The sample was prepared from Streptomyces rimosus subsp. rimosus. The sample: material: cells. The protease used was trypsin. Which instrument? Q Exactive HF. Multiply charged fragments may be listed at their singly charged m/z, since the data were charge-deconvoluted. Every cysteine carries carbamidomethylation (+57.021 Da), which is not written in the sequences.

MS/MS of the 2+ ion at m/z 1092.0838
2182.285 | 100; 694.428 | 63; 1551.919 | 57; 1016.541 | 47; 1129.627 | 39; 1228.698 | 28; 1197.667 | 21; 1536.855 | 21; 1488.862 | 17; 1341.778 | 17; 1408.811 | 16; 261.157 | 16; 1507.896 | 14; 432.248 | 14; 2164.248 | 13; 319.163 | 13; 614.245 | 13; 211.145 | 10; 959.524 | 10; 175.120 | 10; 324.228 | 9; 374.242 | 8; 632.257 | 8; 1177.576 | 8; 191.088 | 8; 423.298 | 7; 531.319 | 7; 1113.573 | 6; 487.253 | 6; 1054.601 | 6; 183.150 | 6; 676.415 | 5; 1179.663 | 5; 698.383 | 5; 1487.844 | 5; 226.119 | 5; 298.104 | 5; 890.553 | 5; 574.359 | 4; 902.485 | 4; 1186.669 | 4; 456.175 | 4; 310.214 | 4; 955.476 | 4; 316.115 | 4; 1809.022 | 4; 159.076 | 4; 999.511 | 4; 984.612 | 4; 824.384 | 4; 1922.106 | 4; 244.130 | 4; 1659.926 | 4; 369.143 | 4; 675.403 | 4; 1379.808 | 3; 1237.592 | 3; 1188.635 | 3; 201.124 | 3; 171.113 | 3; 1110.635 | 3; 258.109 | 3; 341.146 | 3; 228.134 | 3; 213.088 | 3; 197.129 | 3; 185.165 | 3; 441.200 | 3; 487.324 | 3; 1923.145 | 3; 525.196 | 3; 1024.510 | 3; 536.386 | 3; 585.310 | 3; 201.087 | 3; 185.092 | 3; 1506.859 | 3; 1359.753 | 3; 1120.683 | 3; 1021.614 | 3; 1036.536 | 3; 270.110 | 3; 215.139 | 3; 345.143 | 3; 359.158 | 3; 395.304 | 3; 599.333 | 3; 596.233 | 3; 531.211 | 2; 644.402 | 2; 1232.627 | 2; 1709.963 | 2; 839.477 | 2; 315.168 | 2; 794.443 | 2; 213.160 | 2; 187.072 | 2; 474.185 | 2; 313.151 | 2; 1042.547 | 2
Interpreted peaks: 1551.92 = y16, 1016.54 = y11, 1129.63 = y12, 1228.70 = y13, 1341.78 = y14, 432.25 = y4, 319.16 = y3, 614.25 = b7-H2O, 959.52 = y10, 324.23 = internal PLL, 632.26 = b7, 423.30 = internal PLLV, 531.32 = y5, 298.10 = b3-H2O, 456.18 = b5-H2O, 955.48 = b10, 316.12 = b3, 999.51 = y11-NH3, 824.38 = b9-H2O, 244.13 = y2-H2O, 369.14 = b4-H2O, 258.11 = internal ADA, 228.13 = internal IGG, 536.39 = internal PLLVI, 201.09 = b2, 1036.54 = b11-H2O, 345.14 = internal ADAS, 531.21 = b6, 644.40 = y6, 315.17 = internal SNL, 474.19 = b5
Possible sequences: {"EADASGTPLLVIGGGSNLVIGDK": "99%"}
Theoretical neutral mass: 2182.1481 Da
Explained intensity: 39%
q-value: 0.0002
Source protein: UDP-N-acetylenolpyruvoylglucosamine reductase (murB1, A0ABY3Z3H1)
Residues: 39-61
Protein's organism: Streptomyces rimosus
Measured neutral mass: 2182.153 Da
Stretches of unproven order: E1-A2, A4-S5, P8-L9, G14-N17, G21-K23